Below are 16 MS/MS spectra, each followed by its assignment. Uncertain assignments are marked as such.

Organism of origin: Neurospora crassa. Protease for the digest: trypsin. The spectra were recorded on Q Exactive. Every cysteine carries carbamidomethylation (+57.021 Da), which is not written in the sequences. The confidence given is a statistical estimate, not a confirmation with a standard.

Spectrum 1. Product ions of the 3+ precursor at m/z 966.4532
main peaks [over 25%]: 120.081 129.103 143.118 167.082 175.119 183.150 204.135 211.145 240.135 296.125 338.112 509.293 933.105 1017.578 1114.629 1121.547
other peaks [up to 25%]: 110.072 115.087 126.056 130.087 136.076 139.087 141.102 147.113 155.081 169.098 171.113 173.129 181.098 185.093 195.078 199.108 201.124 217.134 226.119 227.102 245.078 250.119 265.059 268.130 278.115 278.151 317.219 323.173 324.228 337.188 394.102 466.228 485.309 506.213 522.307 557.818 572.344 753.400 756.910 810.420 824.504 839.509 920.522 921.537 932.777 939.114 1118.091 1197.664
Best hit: AVS(+79.97)PEPLLYEHGPMT(+79.97)PPPTTVSFIR as its M+1 isotope (prob. 0.90)
Annotated peaks: 175.119 = y1, 522.307 = y4, 920.522 = y8, 1017.578 = y9, 509.293 = y9^2, 1114.629 = y10, 557.818 = y10^2, 171.113 = b2, 338.112 = b3, 1197.664 = y11-98, 810.420 = y15-98^2, 1118.091 = y20-98^2, 240.135 = b3-98, 337.188 = b4-98, 466.228 = b5-98, 143.118 = a2, 324.228 = internal-PLL, 394.102 = internal-S(+79.97)PE, 753.400 = internal-PLLYEH, 110.072 = Imm-H, 120.081 = Imm-F, 136.076 = Imm-Y

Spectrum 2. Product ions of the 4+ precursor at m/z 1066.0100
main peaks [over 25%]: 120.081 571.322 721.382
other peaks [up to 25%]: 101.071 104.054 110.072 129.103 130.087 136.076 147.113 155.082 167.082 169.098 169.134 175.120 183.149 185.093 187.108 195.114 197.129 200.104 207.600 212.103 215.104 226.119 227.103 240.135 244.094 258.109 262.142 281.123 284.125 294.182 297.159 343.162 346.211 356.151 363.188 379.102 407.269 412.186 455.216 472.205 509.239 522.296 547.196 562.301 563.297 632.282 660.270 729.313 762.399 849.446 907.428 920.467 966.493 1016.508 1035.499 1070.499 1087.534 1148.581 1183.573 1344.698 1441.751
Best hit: DVQESTSMVPNS(+79.97)PAIPSHIQTENYIPPVLDASSQAITDK as its M+1 isotope (prob. 0.35); else DVQESTS(+79.97)MVPNSPAIPSHIQTENYIPPVLDASSQAITDK as its M+1 isotope (prob. 0.15); else DVQES(+79.97)TSMVPNSPAIPSHIQTENYIPPVLDASSQAITDK as its M+1 isotope (prob. 0.10); else DVQEST(+79.97)SMVPNSPAIPSHIQTENYIPPVLDASSQAITDK as its M+1 isotope (prob. 0.10)
Annotated peaks (top candidate): 147.113 = y1, 262.142 = y2, 363.188 = y3, 762.399 = y7, 920.467 = y9, 1035.499 = y10, 1148.581 = y11, 1344.698 = y13, 1441.751 = y14, 721.382 = y14^2, 215.104 = b2, 343.162 = b3, 472.205 = b4, 129.103 = y1-18, 130.087 = y1-17, 729.313 = b7-18, 187.108 = a2, 167.082 = internal-PS-18, 169.098 = internal-PA, 169.134 = internal-VP-28, 185.093 = internal-PS, 195.114 = internal-PP, 197.129 = internal-VP, 200.104 = internal-QA, 212.103 = internal-PN, 244.094 = internal-EN, 258.109 = internal-QE, 294.182 = internal-PPV, 379.102 = internal-PNS(+79.97), 407.269 = internal-IPPV, 522.296 = internal-PPVLD, 547.196 = internal-PNS(+79.97)PA, 563.297 = internal-PSHIQ, 101.071 = Imm-Q, 104.054 = Imm-M, 110.072 = Imm-H, 136.076 = Imm-Y

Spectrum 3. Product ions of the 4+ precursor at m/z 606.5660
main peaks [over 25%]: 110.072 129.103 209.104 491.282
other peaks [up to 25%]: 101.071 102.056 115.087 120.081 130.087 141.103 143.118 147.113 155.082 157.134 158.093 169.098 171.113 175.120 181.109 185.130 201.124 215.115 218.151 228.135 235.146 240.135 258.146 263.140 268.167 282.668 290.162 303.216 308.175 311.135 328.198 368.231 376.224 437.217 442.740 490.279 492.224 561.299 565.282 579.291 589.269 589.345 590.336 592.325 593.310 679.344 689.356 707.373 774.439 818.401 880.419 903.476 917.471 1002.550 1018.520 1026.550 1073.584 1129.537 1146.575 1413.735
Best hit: QNKPAAPGSSAPAVQTVEQEEKR as its M+1 isotope (prob. 0.80); else QN(+0.98)KPAAPGSSAPAVQTVEQEEKR (prob. 0.05)
Annotated peaks (top candidate): 175.120 = y1, 303.216 = y2, 561.299 = y4, 689.356 = y5, 818.401 = y6, 917.471 = y7, 1018.520 = y8, 1146.575 = y9, 1413.735 = y12, 158.093 = y1-17, 1129.537 = y9-17, 565.282 = y9-17^2, 592.325 = b6-18, 593.310 = b6-17, 101.071 = a1, 215.115 = a2, 240.135 = internal-PAA, 268.167 = internal-PAV, 368.231 = internal-KPAA, 102.056 = Imm-E

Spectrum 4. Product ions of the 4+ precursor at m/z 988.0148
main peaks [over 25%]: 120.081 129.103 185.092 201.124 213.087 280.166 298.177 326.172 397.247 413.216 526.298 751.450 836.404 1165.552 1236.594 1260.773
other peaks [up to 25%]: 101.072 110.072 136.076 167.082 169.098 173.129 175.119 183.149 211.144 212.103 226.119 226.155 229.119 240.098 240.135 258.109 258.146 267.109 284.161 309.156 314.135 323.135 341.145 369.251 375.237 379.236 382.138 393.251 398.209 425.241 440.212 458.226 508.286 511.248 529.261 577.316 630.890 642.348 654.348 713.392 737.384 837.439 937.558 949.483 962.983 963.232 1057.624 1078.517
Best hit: SLT(+79.97)PSINEEQETPDIVPSIVEQTVPILSVPKPPGQK as its M+2 isotope (prob. 0.40); else SLTPSINEEQET(+79.97)PDIVPSIVEQTVPILSVPKPPGQK as its M+2 isotope (prob. 0.10)
Annotated peaks (top candidate): 526.298 = y5, 751.450 = y7, 937.558 = y9, 1260.773 = y12, 630.890 = y12^2, 1057.624 = y20^2, 201.124 = b2, 382.138 = b3, 129.103 = y1-18, 258.146 = y2-17, 284.161 = b3-98, 173.129 = a2, 280.166 = internal-PSI-18, 298.177 = internal-PSI, 314.135 = internal-TPD, 326.172 = internal-PDI, 397.247 = internal-IVPS, 425.241 = internal-PDIV, 458.226 = internal-VEQT, 654.348 = internal-PSIVEQ, 101.072 = Imm-Q

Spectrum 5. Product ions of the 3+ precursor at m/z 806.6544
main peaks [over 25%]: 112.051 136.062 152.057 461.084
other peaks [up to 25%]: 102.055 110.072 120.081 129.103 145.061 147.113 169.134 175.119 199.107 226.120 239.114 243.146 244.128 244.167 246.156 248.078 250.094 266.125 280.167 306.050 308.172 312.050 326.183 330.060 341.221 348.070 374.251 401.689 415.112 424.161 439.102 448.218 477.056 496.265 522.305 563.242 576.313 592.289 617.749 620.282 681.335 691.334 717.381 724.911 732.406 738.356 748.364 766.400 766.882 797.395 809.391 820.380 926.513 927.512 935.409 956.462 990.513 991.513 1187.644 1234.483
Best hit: SGVATHQGAFEDS(+79.97)DDEDSDARK as its M+1 isotope (prob. 0.99)
Annotated peaks: 147.113 = y1, 374.251 = y3, 576.313 = y5, 691.334 = y6, 820.380 = y7, 935.409 = y8, 145.061 = b2, 244.128 = b3, 681.335 = b7, 738.356 = b8, 809.391 = b9, 956.462 = b10, 129.103 = y1-18, 401.689 = y7-18^2, 1234.483 = y11-98, 617.749 = y11-98^2, 226.120 = b3-18, 102.055 = Imm-E, 110.072 = Imm-H, 120.081 = Imm-F

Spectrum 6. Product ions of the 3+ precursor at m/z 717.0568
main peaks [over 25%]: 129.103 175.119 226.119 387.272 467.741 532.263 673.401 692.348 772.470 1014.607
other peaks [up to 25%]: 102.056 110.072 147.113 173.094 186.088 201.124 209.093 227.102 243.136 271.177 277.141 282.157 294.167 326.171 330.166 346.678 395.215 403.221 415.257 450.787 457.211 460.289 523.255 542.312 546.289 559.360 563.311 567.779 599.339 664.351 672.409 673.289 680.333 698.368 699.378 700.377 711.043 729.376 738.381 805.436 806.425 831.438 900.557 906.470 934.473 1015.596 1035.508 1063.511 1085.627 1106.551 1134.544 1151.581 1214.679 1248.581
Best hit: HRTPAEIEEANKVNVATLR as its M+1 isotope (prob. 0.99)
Annotated peaks: 175.119 = y1, 460.289 = y4, 559.360 = y5, 673.401 = y6, 772.470 = y7, 900.557 = y8, 450.787 = y8^2, 1014.607 = y9, 1085.627 = y10, 1214.679 = y11, 294.167 = b2, 395.215 = b3, 563.311 = b5, 282.157 = b5^2, 692.348 = b6, 346.678 = b6^2, 805.436 = b7, 403.221 = b7^2, 934.473 = b8, 467.741 = b8^2, 1063.511 = b9, 532.263 = b9^2, 1134.544 = b10, 567.779 = b10^2, 1248.581 = b11, 738.381 = b13^2, 271.177 = y2-17, 599.339 = y11-17^2, 277.141 = b2-17, 546.289 = b5-17, 523.255 = b9-18^2, 680.333 = b12-17^2, 729.376 = b13-18^2, 664.351 = a6, 711.043 = p-17^3, 173.094 = internal-AT, 186.088 = internal-AN, 243.136 = internal-EI, 102.056 = Imm-E, 110.072 = Imm-H

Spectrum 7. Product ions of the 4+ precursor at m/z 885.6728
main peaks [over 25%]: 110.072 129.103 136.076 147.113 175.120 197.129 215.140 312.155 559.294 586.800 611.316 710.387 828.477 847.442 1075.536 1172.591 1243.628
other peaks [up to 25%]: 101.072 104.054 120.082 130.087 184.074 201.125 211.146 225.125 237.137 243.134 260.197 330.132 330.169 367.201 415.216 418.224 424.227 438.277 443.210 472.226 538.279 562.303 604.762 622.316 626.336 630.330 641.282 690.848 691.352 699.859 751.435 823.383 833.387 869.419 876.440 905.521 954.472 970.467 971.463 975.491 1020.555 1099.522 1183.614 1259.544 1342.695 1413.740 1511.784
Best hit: ELSMASLSVHADDYIN(+0.98)NHQAVAPPMHVSTTFR (prob. 0.40); else ELSMASLSVHADDYINN(+0.98)HQAVAPPMHVSTTFR (prob. 0.40); else ELSMASLSVHADDYINNHQ(+0.98)AVAPPMHVSTTFR (prob. 0.05); else ELSMASLSVHADDYINNHQAVAPPMHVSTTFR as its M+1 isotope (prob. 0.05)
Annotated peaks (top candidate): 175.120 = y1, 611.316 = y5, 710.387 = y6, 847.442 = y7, 424.227 = y7^2, 1075.536 = y9, 538.279 = y9^2, 1172.591 = y10, 586.800 = y10^2, 1243.628 = y11, 622.316 = y11^2, 415.216 = y11^3, 1342.695 = y12, 1413.740 = y13, 954.472 = y17^2, 243.134 = b2, 330.169 = b3, 225.125 = b2-18, 312.155 = b3-18, 215.140 = a2, 201.125 = internal-LS, 237.137 = internal-VH, 101.072 = Imm-Q, 104.054 = Imm-M, 110.072 = Imm-H, 120.082 = Imm-F, 136.076 = Imm-Y

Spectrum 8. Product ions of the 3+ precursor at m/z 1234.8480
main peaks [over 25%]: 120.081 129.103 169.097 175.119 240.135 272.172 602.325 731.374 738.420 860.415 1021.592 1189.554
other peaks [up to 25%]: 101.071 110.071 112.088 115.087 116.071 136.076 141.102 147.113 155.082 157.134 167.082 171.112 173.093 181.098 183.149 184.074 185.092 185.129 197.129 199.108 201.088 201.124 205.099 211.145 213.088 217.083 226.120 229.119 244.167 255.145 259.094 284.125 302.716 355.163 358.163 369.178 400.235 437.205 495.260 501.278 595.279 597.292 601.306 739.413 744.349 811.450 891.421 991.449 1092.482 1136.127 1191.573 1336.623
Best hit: EIDPAAFFGSDDEGFLDDS(+79.97)EEFPTMEETTQPR (prob. 0.60); else EIDPAAFFGS(+79.97)DDEGFLDDSEEFPTMEETTQPR (prob. 0.30)
Annotated peaks (top candidate): 175.119 = y1, 272.172 = y2, 400.235 = y3, 501.278 = y4, 602.325 = y5, 731.374 = y6, 860.415 = y7, 991.449 = y8, 1092.482 = y9, 1189.554 = y10, 595.279 = y10^2, 1336.623 = y11, 358.163 = b3, 597.292 = b6, 744.349 = b7, 891.421 = b8, 255.145 = y2-17, 437.205 = b4-18, 141.102 = internal-PA-28, 169.097 = internal-PA, 171.112 = internal-PT-28, 181.098 = internal-PT-18, 185.092 = internal-DP-28, 199.108 = internal-PT, 201.124 = internal-ID-28, 205.099 = internal-FG, 213.088 = internal-DP, 226.120 = internal-QP, 229.119 = internal-ID, 240.135 = internal-PAA, 259.094 = internal-EE, 284.125 = internal-DPA, 355.163 = internal-DPAA, 101.071 = Imm-Q, 112.088 = Imm-R-17, 120.081 = Imm-F

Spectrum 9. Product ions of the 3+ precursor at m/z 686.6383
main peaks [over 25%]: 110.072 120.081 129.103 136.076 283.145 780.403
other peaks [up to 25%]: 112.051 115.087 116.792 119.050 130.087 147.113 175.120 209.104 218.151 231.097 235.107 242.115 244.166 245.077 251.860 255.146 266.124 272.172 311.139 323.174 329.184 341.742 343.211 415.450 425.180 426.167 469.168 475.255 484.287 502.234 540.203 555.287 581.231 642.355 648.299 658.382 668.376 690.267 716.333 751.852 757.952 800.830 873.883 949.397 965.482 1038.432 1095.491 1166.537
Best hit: YFDEAHQAYERGDGAEAK as its M+1 isotope (prob. 0.99)
Annotated peaks: 147.113 = y1, 218.151 = y2, 475.255 = y5, 1095.491 = y10, 1166.537 = y11, 716.333 = y13^2, 751.852 = y14^2, 873.883 = y16^2, 311.139 = b2, 426.167 = b3, 129.103 = y1-18, 130.087 = y1-17, 329.184 = y3-18, 283.145 = a2, 209.104 = internal-AH, 235.107 = internal-AY, 245.077 = internal-DE, 266.124 = internal-HQ, 110.072 = Imm-H, 120.081 = Imm-F, 136.076 = Imm-Y

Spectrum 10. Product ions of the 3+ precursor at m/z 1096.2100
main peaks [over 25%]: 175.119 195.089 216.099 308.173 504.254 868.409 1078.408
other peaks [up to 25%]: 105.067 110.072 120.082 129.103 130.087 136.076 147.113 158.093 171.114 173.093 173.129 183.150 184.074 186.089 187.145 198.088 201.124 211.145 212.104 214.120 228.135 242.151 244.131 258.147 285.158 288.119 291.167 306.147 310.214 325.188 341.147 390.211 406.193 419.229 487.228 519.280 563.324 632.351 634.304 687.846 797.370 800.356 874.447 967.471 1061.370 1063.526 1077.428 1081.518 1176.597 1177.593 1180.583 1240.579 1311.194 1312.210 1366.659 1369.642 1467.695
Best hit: GHLPNISENTLNTAVNAATGEVNVAYDLDGSK as its M+2 isotope (prob. 0.65); else GHLPNISENTLNTAVN(+0.98)AATGEVNVAYDLDGSK as its M+1 isotope (prob. 0.15); else GHLPNISENTLN(+0.98)TAVNAATGEVNVAYDLDGSK as its M+1 isotope (prob. 0.15)
Annotated peaks (top candidate): 147.113 = y1, 291.167 = y3, 406.193 = y4, 519.280 = y5, 634.304 = y6, 797.370 = y7, 868.409 = y8, 967.471 = y9, 1081.518 = y10, 1180.583 = y11, 1366.659 = y13, 1467.695 = y14, 195.089 = b2, 308.173 = b3, 632.351 = b6, 1063.526 = b10, 1176.597 = b11, 129.103 = y1-18, 130.087 = y1-17, 687.846 = b13-17^2, 158.093 = internal-NA-28, 171.114 = internal-AV, 173.093 = internal-TA, 173.129 = internal-IS-28, 183.150 = internal-LP-28, 186.089 = internal-NA, 198.088 = internal-NT-18, 201.124 = internal-IS, 211.145 = internal-LP, 212.104 = internal-PN, 214.120 = internal-VN, 216.099 = internal-NT, 228.135 = internal-NI, 244.131 = internal-AAT, 285.158 = internal-AVN, 288.119 = internal-TGE, 325.188 = internal-LPN, 110.072 = Imm-H, 136.076 = Imm-Y, 1177.593 = b11 M+1

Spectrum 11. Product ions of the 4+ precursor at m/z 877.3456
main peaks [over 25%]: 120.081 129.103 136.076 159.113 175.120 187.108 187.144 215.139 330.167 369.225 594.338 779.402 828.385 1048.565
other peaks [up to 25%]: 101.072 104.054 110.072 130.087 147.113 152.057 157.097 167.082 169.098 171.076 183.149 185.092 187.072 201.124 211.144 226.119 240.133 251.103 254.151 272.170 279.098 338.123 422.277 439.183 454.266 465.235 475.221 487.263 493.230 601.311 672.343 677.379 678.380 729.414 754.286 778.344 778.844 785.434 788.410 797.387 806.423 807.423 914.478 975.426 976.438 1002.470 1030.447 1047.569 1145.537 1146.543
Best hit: SVSSTSGMLS(+79.97)PPEDEGEYDDLSDDDMEDFKK as its M+1 isotope (prob. 0.20); else SVSSTSGMLSPPEDEGEY(+79.97)DDLSDDDMEDFKK as its M+1 isotope (prob. 0.05)
Annotated peaks (top candidate): 147.113 = y1, 422.277 = y3, 797.387 = y6, 187.108 = b2, 129.103 = y1-18, 130.087 = y1-17, 169.098 = b2-18, 159.113 = a2, 439.183 = internal-PPED, 104.054 = Imm-M, 120.081 = Imm-F, 136.076 = Imm-Y

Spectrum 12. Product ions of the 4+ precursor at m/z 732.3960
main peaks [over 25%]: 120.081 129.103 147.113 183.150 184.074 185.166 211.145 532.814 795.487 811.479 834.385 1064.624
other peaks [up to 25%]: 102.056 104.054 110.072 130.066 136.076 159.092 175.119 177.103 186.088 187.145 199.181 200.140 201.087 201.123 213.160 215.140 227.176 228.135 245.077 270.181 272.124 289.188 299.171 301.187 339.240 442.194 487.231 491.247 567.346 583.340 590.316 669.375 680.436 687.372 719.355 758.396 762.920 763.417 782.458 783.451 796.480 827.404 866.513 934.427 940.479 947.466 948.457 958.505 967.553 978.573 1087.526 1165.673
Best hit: APGFGGASVTIPLKLDIMPLLDEVSDAAK as its M+1 isotope (prob. 0.90)
Annotated peaks: 147.113 = y1, 289.188 = y3, 491.247 = y5, 590.316 = y6, 719.355 = y7, 834.385 = y8, 947.466 = y9, 487.231 = b6, 958.505 = b11, 762.920 = b16^2, 129.103 = y1-18, 200.140 = y2-18, 201.123 = y2-17, 827.404 = b10-18, 186.088 = internal-GGA, 339.240 = internal-PLK, 680.436 = internal-PLKLDI, 102.056 = Imm-E, 104.054 = Imm-M, 120.081 = Imm-F, 763.417 = b16^2 M+1

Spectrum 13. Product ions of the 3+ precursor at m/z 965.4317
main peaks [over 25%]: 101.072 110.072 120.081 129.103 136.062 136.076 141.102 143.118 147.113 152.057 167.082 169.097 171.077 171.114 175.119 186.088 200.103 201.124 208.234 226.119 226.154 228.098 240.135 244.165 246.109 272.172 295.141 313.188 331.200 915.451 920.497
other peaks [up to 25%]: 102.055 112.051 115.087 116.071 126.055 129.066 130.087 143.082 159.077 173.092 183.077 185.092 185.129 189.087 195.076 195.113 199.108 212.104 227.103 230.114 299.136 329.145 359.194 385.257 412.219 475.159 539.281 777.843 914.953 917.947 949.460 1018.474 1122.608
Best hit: TSGIAQEIS(+79.97)PQTFYSNAPQRPES(+79.97)PK as its M+1 isotope (prob. 0.70); else TSGIAQEISPQTFYS(+79.97)NAPQRPES(+79.97)PK as its M+1 isotope (prob. 0.10)
Annotated peaks (top candidate): 147.113 = y1, 244.165 = y2, 1018.474 = y8, 189.087 = b2, 246.109 = b3, 359.194 = b4, 129.103 = y1-18, 130.087 = y1-17, 226.154 = y2-18, 313.188 = y3-98, 539.281 = y5-98, 920.497 = y8-98, 914.953 = y16-98^2, 171.077 = b2-18, 228.098 = b3-18, 412.219 = b5-18, 331.200 = a4, 329.145 = internal-AQE, 101.072 = Imm-Q, 102.055 = Imm-E, 120.081 = Imm-F, 136.076 = Imm-Y, 915.451 = y16-98^2 M+1

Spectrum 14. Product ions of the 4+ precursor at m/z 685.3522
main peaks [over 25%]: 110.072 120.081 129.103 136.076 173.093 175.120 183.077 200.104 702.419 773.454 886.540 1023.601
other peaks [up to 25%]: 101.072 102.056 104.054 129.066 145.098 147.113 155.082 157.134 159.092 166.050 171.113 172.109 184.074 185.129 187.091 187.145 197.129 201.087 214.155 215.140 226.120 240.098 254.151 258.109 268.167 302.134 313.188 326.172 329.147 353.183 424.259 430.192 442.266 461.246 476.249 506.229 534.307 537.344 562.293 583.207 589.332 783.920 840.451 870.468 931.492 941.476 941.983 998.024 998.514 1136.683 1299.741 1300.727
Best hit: AQITAEQISDNHEYLHLALLTAER as its M+2 isotope (prob. 0.75); else AQITAEQ(+0.98)ISDNHEYLHLALLTAER as its M+1 isotope (prob. 0.15); else AQITAEQISDN(+0.98)HEYLHLALLTAER as its M+1 isotope (prob. 0.05)
Annotated peaks (top candidate): 175.120 = y1, 476.249 = y4, 589.332 = y5, 702.419 = y6, 773.454 = y7, 886.540 = y8, 1023.601 = y9, 1136.683 = y10, 1299.741 = y11, 840.451 = y14^2, 941.476 = y16^2, 998.024 = y17^2, 200.104 = b2, 313.188 = b3, 183.077 = b2-17, 172.109 = a2, 145.098 = internal-TA-28, 155.082 = internal-TA-18, 157.134 = internal-LA-28, 173.093 = internal-TA, 185.129 = internal-LA, 187.145 = internal-IT-28, 197.129 = internal-IT-18, 201.087 = internal-AE, 215.140 = internal-IT, 240.098 = internal-EQ-18, 258.109 = internal-EQ, 302.134 = internal-TAE, 329.147 = internal-AEQ, 430.192 = internal-TAEQ, 101.072 = Imm-Q, 102.056 = Imm-E, 110.072 = Imm-H, 136.076 = Imm-Y, 941.983 = y16^2 M+1

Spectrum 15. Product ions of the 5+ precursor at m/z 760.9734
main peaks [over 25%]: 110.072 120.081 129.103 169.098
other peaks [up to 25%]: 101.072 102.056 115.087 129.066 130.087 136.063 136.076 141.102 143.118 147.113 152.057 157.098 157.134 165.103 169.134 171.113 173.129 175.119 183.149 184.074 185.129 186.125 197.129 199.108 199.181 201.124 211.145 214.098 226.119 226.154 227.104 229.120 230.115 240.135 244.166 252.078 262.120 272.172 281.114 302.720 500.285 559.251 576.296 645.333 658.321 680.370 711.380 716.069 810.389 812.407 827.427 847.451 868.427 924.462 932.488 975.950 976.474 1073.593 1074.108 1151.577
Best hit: TQQSNVQQIES(+79.97)DTDPEDEAAKVEPLKPRPLQTK as its M+1 isotope (prob. 0.20); else TQQSNVQQIESDT(+79.97)DPEDEAAKVEPLKPRPLQTK as its M+1 isotope (prob. 0.10)
Annotated peaks (top candidate): 147.113 = y1, 1073.593 = y19^2, 716.069 = y19^3, 230.115 = b2, 559.251 = b5, 658.321 = b6, 129.103 = y1-18, 130.087 = y1-17, 101.072 = Imm-Q, 102.056 = Imm-E

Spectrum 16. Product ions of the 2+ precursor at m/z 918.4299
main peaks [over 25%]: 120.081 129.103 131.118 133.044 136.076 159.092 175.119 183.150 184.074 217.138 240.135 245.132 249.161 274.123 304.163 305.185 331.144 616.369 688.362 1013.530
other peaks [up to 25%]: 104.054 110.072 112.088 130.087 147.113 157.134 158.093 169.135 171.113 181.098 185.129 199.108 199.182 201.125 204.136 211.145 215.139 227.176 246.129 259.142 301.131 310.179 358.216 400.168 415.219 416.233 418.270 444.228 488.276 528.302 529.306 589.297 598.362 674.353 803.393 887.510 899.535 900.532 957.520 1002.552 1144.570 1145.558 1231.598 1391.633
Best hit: LCGLCSMPLDVLGDER as its M+1 isotope (prob. 0.99)
Annotated peaks: 175.119 = y1, 304.163 = y2, 589.297 = y5, 688.362 = y6, 803.393 = y7, 1013.530 = y9, 1144.570 = y10, 1231.598 = y11, 1391.633 = y12, 274.123 = b2, 331.144 = b3, 444.228 = b4, 158.093 = y1-17, 246.129 = a2, 416.233 = a4, 104.054 = Imm-M, 112.088 = Imm-R-17, 133.044 = Imm-C(cam)